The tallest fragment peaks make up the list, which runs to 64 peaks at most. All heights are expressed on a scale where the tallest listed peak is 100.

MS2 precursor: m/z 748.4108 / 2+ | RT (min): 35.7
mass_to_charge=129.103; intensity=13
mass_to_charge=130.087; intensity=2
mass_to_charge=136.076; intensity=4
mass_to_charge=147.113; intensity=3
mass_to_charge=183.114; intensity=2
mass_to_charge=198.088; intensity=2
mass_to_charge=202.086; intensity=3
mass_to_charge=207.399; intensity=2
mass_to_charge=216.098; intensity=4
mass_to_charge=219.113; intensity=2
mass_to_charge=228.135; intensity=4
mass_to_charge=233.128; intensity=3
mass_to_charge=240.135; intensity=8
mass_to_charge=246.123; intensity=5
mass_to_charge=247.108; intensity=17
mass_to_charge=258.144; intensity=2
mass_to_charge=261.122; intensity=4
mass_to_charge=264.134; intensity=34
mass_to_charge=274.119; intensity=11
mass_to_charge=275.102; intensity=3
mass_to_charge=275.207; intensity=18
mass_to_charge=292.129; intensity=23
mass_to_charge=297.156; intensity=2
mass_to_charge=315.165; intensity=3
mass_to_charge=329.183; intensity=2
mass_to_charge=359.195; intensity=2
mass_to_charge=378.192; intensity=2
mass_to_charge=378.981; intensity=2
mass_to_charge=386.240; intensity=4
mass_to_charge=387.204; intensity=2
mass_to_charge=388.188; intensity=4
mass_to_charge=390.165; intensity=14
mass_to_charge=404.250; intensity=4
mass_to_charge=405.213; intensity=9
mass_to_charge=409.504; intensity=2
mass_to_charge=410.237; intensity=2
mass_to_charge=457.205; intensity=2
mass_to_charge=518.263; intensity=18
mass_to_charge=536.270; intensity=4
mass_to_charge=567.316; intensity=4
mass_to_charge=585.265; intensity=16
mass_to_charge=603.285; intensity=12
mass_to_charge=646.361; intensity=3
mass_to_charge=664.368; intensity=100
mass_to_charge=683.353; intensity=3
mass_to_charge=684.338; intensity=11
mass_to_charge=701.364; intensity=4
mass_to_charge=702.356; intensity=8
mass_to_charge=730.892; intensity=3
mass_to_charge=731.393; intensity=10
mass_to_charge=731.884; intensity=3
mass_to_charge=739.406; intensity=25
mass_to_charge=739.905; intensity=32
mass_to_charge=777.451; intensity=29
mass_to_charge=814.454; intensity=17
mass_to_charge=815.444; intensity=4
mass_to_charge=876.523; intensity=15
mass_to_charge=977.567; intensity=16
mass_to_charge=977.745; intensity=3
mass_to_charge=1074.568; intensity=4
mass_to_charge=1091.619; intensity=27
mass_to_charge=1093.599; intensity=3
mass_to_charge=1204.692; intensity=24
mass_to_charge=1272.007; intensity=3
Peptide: QYLNTVIPYEKK
Estimated confidence: 99%
Other possibilities: -
Modifications: none; Monoisotopic mass: 1494.8082 Da; Mass error: -0.8 ppm; Explained intensity: 80%; Cleavages seen: 10 of 11; Source protein: Fasciculation and elongation protein zeta-1 (FEZ1, Q99689); Position in protein: 340-351; Organism: Homo sapiens; Measured neutral mass: 1494.807 Da; Order not shown by the fragments: Q1-Y2
Labelled peaks:
664.368: y5
264.134: a2
739.905: precursor-NH3++
777.451: y6
1091.619: y9
739.406: precursor-H2O++
1204.692: y10
292.129: b2
275.207: y2
518.263: int. PYEK
814.454: b7-H2O
977.567: y8
876.523: y7
390.165: int. PYE
129.103: y1-H2O
274.119: b2-H2O
405.213: b3
240.135: int. EK-H2O
216.098: int. NT
404.250: y3
386.240: y3-H2O
228.135: int. LN
1074.568: b9-H2O
701.364: b6-H2O
261.122: int. PY
136.076: immonium Y
388.188: b3-NH3
567.316: y4
275.102: b2-NH3
233.128: int. PY-CO
147.113: y1
646.361: y5-H2O
315.165: int. NTV
387.204: b3-H2O
258.144: int. EK
329.183: int. LNT
297.156: int. NTV-H2O
130.087: y1-NH3
198.088: int. NT-H2O

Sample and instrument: The biological source of the sample is Homo sapiens. The proteins underwent trypsin digestion. MS2 fragmentation method: HCD.